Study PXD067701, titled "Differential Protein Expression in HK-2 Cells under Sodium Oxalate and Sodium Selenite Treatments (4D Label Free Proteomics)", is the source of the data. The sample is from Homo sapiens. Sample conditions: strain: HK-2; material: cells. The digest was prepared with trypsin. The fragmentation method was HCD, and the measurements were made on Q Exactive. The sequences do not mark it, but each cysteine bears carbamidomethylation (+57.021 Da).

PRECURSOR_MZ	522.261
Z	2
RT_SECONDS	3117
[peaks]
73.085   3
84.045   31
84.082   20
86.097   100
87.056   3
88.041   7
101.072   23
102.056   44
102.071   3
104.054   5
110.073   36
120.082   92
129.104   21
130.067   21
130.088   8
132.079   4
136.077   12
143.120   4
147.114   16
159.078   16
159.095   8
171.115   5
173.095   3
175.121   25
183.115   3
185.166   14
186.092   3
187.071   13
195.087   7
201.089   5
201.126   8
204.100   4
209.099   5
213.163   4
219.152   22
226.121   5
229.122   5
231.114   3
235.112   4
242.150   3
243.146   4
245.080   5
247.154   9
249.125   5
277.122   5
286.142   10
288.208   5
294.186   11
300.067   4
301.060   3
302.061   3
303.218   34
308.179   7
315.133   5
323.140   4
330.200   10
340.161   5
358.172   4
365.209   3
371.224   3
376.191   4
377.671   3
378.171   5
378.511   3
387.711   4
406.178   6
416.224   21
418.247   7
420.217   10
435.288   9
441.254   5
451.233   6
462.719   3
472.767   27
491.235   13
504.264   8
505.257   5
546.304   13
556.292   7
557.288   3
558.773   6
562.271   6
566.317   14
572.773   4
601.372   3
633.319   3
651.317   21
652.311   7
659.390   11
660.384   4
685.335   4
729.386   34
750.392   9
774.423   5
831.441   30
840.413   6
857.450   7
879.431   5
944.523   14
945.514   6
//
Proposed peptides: {"DAQYMFLR": "possible, 60%"}
Measured neutral mass: 1042.507 Da
Peak annotations:
imm(Q-NH3) 84.045
imm(L/I) 86.097
a1 88.041
imm(Q) 101.072
imm(M) 104.054
imm(F) 120.082
imm(Y) 136.077
a2 159.078
y1 175.121
b2 187.071
y2 288.208
b3 315.133
y3-NH3 418.247
y4 566.317
y5 729.386
y6-NH3 840.413
y6 857.450